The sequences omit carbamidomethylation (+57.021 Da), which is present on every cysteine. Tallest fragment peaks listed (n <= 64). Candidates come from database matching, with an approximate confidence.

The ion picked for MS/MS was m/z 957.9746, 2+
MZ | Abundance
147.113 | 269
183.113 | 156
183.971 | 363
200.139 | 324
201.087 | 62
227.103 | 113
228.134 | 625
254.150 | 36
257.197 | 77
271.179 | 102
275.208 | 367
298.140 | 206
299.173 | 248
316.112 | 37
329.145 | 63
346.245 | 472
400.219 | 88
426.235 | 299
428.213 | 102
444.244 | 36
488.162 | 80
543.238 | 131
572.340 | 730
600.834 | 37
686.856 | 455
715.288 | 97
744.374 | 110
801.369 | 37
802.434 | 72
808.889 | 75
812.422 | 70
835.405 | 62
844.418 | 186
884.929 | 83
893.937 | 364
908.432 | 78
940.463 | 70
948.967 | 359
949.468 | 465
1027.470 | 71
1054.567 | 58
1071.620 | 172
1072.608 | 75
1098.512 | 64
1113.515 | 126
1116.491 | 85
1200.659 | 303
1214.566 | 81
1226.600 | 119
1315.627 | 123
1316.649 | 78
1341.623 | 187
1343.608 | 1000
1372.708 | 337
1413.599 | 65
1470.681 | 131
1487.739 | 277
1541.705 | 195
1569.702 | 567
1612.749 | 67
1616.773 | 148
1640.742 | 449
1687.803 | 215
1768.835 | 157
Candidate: GAVAEDGDELRTEPEAKK
Estimated confidence: confident, 99%
Modifications: none
Chemical formula: C79H131N23O32
Precursor error: +0.8 ppm
Cleavages seen: 13 of 17
Organism: Homo sapiens
Measured neutral mass: 1913.935 Da
Order not fixed by the main ion series: G1-A2, G7-D8, L10-R11, P14-E15
Peak assignments: 147.113 (y1) | 275.208 (y2) | 346.245 (y3) | 572.340 (y5) | 802.434 (y7) | 1071.620 (y9) | 1200.659 (y10) | 600.834 (y10^2+) | 1372.708 (y12) | 686.856 (y12^2+) | 1487.739 (y13) | 744.374 (y13^2+) | 1616.773 (y14) | 808.889 (y14^2+) | 1687.803 (y15) | 844.418 (y15^2+) | 893.937 (y16^2+) | 228.134 (b3) | 299.173 (b4) | 428.213 (b5) | 543.238 (b6) | 715.288 (b8) | 1113.515 (b11) | 1214.566 (b12) | 1343.608 (b13) | 1569.702 (b15) | 1640.742 (b16) | 1768.835 (b17) | 884.929 (b17^2+) | 257.197 (y2-18) | 835.405 (y15-18^2+) | 200.139 (a3) | 271.179 (a4) | 400.219 (a5) | 1541.705 (a15) | 1612.749 (a16) | 948.967 (prec-18^2+) | 949.468 (prec-17^2+) | 201.087 (internal AE) | 227.103 (internal EP) | 298.140 (internal PEA) | 316.112 (internal AED) | 426.235 (internal PEAK)

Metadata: The biological source of the sample is Homo sapiens. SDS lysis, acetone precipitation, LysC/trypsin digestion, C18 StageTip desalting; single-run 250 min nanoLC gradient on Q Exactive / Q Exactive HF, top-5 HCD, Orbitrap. Experimental condition: material: high-grade serous ovarian tumour tissue; clinical group: high-grade serous ovarian cancer. Digestion protease: trypsin. Tandem mass spectra were obtained by HCD.